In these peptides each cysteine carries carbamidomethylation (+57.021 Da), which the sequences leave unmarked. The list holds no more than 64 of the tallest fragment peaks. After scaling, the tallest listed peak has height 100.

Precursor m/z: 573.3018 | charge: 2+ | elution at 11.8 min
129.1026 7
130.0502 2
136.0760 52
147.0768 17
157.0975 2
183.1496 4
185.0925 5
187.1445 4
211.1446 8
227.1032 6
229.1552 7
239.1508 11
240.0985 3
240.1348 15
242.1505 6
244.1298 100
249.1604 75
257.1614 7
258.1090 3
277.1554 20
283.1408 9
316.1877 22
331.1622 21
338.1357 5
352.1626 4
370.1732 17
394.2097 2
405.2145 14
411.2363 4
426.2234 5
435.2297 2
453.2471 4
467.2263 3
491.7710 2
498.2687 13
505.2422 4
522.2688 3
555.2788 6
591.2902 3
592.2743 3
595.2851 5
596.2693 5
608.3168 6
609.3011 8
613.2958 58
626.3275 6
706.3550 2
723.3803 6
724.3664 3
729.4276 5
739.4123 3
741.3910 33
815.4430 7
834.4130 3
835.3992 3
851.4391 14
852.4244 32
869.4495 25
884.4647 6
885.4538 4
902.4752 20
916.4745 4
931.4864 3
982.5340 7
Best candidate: YLQKPGQSPQ
Est. probability: 99%
Not ruled out: n/a
Mods: none
Mass error: +1.2 ppm
Bond coverage: 7 of 9
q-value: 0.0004
Observed mass: 1144.589 Da
Cleavage: one end was not made by the enzyme
Residues whose order the peaks leave open: P5-Q7
What each peak is:
129.1026 7 ?
130.0502 2 y1-NH3
136.0760 52 immonium Y
147.0768 17 y1
157.0975 2 int. SP-CO
183.1496 4 ?
185.0925 5 int. SP
187.1445 4 ?
211.1446 8 ?
227.1032 6 y2-NH3
229.1552 7 ?
239.1508 11 ?
240.0985 3 ?
240.1348 15 ?
242.1505 6 int. LQ
244.1298 100 y2
249.1604 75 a2
257.1614 7 int. QK
258.1090 3 ?
277.1554 20 b2
283.1408 9 int. PGQ
316.1877 22 ?
331.1622 21 y3
338.1357 5 ?
352.1626 4 ?
370.1732 17 int. PGQS
394.2097 2 ?
405.2145 14 b3
411.2363 4 int. QKPG
426.2234 5 y8-H2O^2
435.2297 2 y8^2
453.2471 4 ?
467.2263 3 int. PGQSP
491.7710 2 y9^2
498.2687 13 ?
505.2422 4 ?
522.2688 3 ?
555.2788 6 ?
591.2902 3 ?
592.2743 3 ?
595.2851 5 y6-H2O
596.2693 5 y6-NH3
608.3168 6 ?
609.3011 8 ?
613.2958 58 y6
626.3275 6 ?
706.3550 2 ?
723.3803 6 y7-H2O
724.3664 3 y7-NH3
729.4276 5 ?
739.4123 3 ?
741.3910 33 y7
815.4430 7 b7
834.4130 3 ?
835.3992 3 ?
851.4391 14 y8-H2O
852.4244 32 y8-NH3
869.4495 25 y8
884.4647 6 b8-H2O
885.4538 4 b8-NH3
902.4752 20 b8
916.4745 4 ?
931.4864 3 ?
982.5340 7 y9

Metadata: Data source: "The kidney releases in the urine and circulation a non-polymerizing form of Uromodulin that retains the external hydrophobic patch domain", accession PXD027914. Taxon: Homo sapiens. Experimental condition: method: Orbitrap Fusion Lumos, chymotrypsin digest, EThcD. Protein digestion was performed with chymotrypsin. Peptides were fragmented with HCD.